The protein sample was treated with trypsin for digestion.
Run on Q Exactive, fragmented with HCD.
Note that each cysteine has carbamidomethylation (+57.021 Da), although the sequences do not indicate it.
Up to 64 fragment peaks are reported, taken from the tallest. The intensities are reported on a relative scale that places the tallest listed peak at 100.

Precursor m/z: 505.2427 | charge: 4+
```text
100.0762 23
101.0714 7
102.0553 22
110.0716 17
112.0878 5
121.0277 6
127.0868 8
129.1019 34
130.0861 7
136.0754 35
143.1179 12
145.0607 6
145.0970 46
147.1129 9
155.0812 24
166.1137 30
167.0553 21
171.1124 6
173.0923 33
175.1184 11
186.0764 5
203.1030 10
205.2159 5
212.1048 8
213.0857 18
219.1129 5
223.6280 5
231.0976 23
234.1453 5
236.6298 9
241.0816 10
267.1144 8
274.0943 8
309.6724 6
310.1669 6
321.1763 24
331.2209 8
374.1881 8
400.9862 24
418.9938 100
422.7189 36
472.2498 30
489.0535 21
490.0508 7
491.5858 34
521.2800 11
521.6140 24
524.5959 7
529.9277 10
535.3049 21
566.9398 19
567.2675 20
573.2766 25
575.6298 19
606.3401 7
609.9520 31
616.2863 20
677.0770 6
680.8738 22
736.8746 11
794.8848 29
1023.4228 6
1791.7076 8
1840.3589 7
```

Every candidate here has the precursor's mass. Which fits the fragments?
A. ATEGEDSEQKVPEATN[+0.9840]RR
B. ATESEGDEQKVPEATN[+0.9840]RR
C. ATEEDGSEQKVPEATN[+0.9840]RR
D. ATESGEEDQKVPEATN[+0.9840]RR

ATEEDGSEQKVPEATN[+0.9840]RR, option C. Number of matched b and y ions: 9 for A, 9 for B, 12 for C and 9 for D.

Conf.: 99%
Annotation: 175.1184 y1, 331.2209 y2, 166.1137 y2^2, 223.6280 y3^2, 309.6724 y5^2, 374.1881 y6^2, 422.7189 y7^2, 472.2498 y8^2, 736.8746 y13^2, 491.5858 y13^3, 529.9277 y14^3, 173.0923 b2, 155.0812 b2-H2O, 145.0970 a2, 101.0714 imm(Q), 102.0553 imm(E), 112.0878 imm(R-NH3)